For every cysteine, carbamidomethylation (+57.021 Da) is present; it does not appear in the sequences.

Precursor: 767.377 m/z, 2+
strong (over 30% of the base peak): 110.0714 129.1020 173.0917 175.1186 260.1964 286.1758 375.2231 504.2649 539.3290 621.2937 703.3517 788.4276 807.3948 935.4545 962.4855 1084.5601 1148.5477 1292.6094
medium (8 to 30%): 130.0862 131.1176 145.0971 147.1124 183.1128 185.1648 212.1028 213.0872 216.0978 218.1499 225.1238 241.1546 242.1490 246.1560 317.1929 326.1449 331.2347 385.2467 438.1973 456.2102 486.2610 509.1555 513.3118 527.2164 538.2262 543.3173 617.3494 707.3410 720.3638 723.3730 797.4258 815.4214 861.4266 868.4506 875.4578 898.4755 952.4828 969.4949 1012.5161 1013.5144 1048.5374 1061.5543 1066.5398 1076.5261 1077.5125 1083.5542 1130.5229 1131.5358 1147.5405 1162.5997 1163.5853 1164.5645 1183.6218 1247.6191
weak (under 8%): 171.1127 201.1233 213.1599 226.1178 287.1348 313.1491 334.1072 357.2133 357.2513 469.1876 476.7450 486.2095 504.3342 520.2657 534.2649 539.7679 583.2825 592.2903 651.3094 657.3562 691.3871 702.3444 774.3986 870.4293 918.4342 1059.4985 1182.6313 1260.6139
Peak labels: 807.3948 [y8], 621.2937 [y6], 1292.6094 [y12], 935.4545 [y9], 175.1186 [y1], 242.1490 [b2], 1048.5374 [y10], 720.3638 [y7], 225.1238 [b2-NH3], 918.4342 [y9-NH3], 534.2649 [y5], 469.1876 [b4-NH3]
Hits:
1) LQEDLQSVSSGSQR [0.99]
Mods: none
Formula: C61H104N20O26
Calculated mass: 1532.7431 Da
Bonds covered: 8 of 13
Protein: Diacylglycerol kinase iota (Dgki, D3YWQ0)
Order not shown by the fragments: L1-Q2, E3-D4, S10-Q13
Probably mixed in: KPNTVSTSHSGSFTPNNPDLAK, charge 3, m/z 767.05; its peaks: 147.1124 [y1], 218.1499 [y2], 331.2347 [y3], 543.3173 [y5], 657.3562 [y6], 815.4214 [b8], 868.4506 [y8], 952.4828 [b9], 969.4949 [y9], 1260.6139 [y12]

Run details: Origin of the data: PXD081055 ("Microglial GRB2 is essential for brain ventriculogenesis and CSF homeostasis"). The analysed material came from Mus musculus. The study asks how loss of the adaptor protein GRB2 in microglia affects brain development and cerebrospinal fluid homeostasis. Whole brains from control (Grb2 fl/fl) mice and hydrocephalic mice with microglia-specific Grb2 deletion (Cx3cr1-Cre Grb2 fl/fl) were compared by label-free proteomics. Recorded for this sample: material: whole brain; genotype: wild type (Grb2 fl/fl control). Cleaved with trypsin. Instrument used: Q Exactive Plus. Fragmentation used: HCD.